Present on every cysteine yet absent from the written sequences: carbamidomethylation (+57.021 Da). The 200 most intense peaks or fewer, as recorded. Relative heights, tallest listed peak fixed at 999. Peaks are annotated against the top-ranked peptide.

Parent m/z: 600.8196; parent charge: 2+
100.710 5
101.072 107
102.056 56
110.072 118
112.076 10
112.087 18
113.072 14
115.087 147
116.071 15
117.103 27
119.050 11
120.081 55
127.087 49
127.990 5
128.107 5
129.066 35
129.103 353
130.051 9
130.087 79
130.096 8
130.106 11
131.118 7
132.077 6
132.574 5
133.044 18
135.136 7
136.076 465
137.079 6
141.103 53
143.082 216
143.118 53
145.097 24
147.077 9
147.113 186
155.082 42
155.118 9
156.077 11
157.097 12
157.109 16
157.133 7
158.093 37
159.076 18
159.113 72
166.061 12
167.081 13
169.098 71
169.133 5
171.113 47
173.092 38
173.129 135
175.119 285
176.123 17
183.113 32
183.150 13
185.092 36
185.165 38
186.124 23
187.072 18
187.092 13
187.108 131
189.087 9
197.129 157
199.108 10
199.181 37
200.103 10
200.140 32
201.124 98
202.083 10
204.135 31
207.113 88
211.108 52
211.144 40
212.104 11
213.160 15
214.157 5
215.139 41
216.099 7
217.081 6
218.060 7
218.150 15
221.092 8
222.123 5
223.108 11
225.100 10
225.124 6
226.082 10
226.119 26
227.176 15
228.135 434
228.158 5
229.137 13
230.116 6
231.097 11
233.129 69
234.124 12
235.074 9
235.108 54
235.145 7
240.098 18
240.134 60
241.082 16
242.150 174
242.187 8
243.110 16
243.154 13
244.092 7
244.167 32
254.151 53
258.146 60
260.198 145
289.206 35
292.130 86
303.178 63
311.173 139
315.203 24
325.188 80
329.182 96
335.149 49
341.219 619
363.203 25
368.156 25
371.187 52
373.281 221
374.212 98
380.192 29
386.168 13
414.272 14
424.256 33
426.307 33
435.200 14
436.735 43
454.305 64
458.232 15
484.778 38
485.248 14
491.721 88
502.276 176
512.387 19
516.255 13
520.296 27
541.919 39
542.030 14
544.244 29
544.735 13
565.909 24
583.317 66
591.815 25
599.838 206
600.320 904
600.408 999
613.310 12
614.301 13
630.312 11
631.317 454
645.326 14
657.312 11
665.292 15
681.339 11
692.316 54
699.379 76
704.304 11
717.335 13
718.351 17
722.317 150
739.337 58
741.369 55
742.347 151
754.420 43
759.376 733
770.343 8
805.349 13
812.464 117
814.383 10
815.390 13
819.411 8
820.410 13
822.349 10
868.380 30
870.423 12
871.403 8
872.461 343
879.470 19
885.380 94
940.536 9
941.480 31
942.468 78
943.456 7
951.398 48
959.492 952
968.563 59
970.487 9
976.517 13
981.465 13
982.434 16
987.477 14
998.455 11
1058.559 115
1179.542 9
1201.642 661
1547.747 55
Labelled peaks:
- 101.072: Q immonium
- 102.056: E immonium
- 112.087: R-NH3 immonium
- 115.087: a2
- 143.082: b2
- 143.118: AV-CO internal
- 157.109: y1-H2O
- 158.093: y1-NH3
- 159.113: VS-CO internal
- 169.098: VS-H2O internal
- 171.113: AV internal
- 173.129: SL-CO internal
- 175.119: y1
- 176.123: y1 isotope
- 183.113: SL-H2O internal
- 187.108: VS internal
- 200.103: QA internal
- 201.124: SL internal
- 214.157: a3
- 240.134: AVS-H2O internal
- 242.150: b3
- 243.154: b3 isotope
- 258.146: AVS internal
- 303.178: y2
- 311.173: b4-H2O
- 329.182: b4
- 368.156: QEQ-H2O internal
- 371.187: y6-H2O++
- 374.212: y3
- 380.192: y6++
- 386.168: QEQ internal
- 424.256: b5-H2O
- 436.735: y7++
- 485.248: y4-NH3
- 502.276: y4
- 591.815: precursor-H2O++
- 613.310: y5-H2O
- 631.317: y5
- 741.369: y6-H2O
- 742.347: y6-NH3
- 759.376: y6
- 872.461: y7
- 941.480: y8-H2O
- 942.468: y8-NH3
- 959.492: y8
- 1058.559: y9
Peptide candidates:
1. AAVSLQEQAQR | 99%
Molecular formula: C49H85N17O18
Monoisotopic mass: 1199.6258 Da
Bonds covered: 9 of 10
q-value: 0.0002
Measured neutral mass: 1199.625 Da
Order taken from the database: none

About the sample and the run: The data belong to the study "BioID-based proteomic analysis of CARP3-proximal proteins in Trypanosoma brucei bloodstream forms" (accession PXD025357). Organism of origin: Trypanosoma brucei. Sample conditions: material: cells; time: bloodstream form. Digestion: trypsin. The mass spectrometer used for acquisition was Q Exactive. These are deconvoluted peaks, so an ion of higher charge, the precursor included, can appear at its 1+ m/z.